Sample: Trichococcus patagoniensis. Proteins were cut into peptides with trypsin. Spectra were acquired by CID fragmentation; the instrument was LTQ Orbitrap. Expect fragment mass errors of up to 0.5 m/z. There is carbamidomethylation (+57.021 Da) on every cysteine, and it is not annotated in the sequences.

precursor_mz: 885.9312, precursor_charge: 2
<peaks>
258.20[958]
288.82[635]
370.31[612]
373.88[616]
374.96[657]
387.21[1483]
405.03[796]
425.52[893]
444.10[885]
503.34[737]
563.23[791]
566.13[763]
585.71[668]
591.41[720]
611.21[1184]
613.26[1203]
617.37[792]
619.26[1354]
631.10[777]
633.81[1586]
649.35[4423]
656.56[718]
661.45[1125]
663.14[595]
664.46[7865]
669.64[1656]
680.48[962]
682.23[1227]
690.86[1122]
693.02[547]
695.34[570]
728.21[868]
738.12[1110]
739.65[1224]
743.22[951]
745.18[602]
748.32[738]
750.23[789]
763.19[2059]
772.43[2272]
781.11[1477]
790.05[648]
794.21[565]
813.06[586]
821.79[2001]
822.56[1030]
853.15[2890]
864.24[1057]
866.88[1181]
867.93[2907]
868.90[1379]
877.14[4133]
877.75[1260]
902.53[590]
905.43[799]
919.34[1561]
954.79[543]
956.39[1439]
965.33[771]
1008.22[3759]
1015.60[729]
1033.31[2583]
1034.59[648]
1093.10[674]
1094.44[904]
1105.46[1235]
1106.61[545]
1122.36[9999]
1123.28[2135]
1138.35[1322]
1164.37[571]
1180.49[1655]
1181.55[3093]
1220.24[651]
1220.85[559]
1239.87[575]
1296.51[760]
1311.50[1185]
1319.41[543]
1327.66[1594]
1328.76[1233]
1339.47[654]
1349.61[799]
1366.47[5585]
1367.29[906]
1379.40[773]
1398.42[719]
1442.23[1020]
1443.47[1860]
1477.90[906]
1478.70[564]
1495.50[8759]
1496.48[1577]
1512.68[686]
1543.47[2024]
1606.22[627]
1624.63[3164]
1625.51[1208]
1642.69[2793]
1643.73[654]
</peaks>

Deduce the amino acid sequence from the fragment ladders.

Precursor (2+) at m/z 885.9312: neutral mass 1769.848 Da.

Start at 19.018 (water plus a proton) and follow the y series from the C-terminus:
y 405.03: +386.01 = residues left unassigned
y 649.35: +244.32 = a mass that would fit D + E, or F + P, or L/I + M, or M(+15.99) + P
y 763.19: +113.84 = N
y 919.34: +156.15 = R
y 1033.31: +113.97 = N
y 1180.49: +147.18 = F
y 1327.66: +147.17 = F
y 1543.47: +215.81 = a mass that would fit D + T, or E + S
y 1642.69: +99.22 = V
Beyond the last y ion, up to the whole peptide (MH+): 128.17 = a mass that would fit K/Q, or A + G

Start at 1.007 (a proton) and follow the b series from the N-terminus:
b 444.10: +443.09 = residues left unassigned
b 738.12: +294.02 = a mass that would fit F + F, or F + M(+15.99), or M + Y, or M(+15.99) + M(+15.99)
b 1008.22: +270.10 = a mass that would fit N + R
b 1122.36: +114.14 = N
b 1366.47: +244.11 = a mass that would fit D + E, or F + P, or L/I + M, or M(+15.99) + P
b 1495.50: +129.03 = E
b 1624.63: +129.13 = E
Last b ion to MH+ minus water: 128.21 = K/Q

So far the sequence reads [128.17 Da]V[215.81 Da]FFNRN[244.11 Da]EE(K/Q), with masses in place of the unread parts.

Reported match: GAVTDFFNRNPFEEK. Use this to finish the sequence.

Gap 128.17 -> GA (128.059)
Gap 215.81 -> TD (216.075)
Gap 244.11 -> PF (244.121)
Its calculated mass is 1769.837 Da, and the precursor gives 1769.848.

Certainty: 0.99
Identified fragments: b10 1122.36, b13 1495.50, y10++ 664.46, b12 1366.47, y5 649.35, p-H2O++ 877.14, b9 1008.22, b14 1624.63, y13 1642.69, y8 1033.31, y12++ 772.43, b10 13C 1123.28, y6 763.19, y12 1543.47, y13++ 821.79, y9 1180.49, y10 1327.66, b13 13C 1496.48, y7 919.34, b10-NH3 1105.46, y10 13C 1328.76, b14 13C 1625.51, b7 738.12, b12 13C 1367.29, b5 444.10, b12-NH3 1349.61, y3 405.03, a6 563.23, y5-H2O 631.10, y13 13C 1643.73, y6-H2O 745.18, b10-NH3 13C 1106.61